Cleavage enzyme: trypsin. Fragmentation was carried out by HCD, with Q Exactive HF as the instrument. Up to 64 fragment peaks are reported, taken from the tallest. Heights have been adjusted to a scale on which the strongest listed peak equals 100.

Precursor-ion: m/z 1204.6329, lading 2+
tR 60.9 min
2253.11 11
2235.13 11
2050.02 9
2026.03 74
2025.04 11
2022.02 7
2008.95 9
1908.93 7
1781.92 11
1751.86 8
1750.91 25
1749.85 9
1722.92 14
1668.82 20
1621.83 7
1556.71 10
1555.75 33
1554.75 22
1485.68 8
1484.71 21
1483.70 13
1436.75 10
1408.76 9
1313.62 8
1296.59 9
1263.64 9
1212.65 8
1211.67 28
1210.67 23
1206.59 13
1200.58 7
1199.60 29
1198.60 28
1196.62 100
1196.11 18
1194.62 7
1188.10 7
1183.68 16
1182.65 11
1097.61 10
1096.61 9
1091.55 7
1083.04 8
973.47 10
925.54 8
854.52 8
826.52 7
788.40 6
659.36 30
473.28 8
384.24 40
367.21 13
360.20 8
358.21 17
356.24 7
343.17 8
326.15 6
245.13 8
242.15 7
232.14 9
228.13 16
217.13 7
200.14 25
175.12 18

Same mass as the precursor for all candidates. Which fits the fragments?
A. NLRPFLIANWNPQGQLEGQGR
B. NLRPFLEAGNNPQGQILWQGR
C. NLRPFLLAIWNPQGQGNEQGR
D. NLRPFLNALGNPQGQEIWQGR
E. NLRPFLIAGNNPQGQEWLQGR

Pick E, NLRPFLIAGNNPQGQEWLQGR. b and y ions matched in the spectrum: 11 for A, 8 for B, 9 for C, 12 for D and 16 for E.

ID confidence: confident
Fragment annotation:
- 175.12: y1
- 232.14: y2
- 360.20: y3
- 473.28: y4
- 659.36: y5
- 788.40: y6
- 973.47: y8
- 1198.60: y10
- 1483.70: y13
- 1554.75: y14
- 2025.04: y18
- 228.13: b2
- 384.24: b3
- 854.52: b7
- 1096.61: b10
- 1210.67: b11
- 343.17: y3-NH3
- 367.21: b3-NH3
- 200.14: a2
- 356.24: a3
- 1196.11: precursor-NH3++
- 242.15: int. IAG
- 326.15: int. NNP
- 358.21: int. PFL
- 1097.61: b10 13C
- 1199.60: y10 13C
- 1211.67: b11 13C
- 1555.75: y14 13C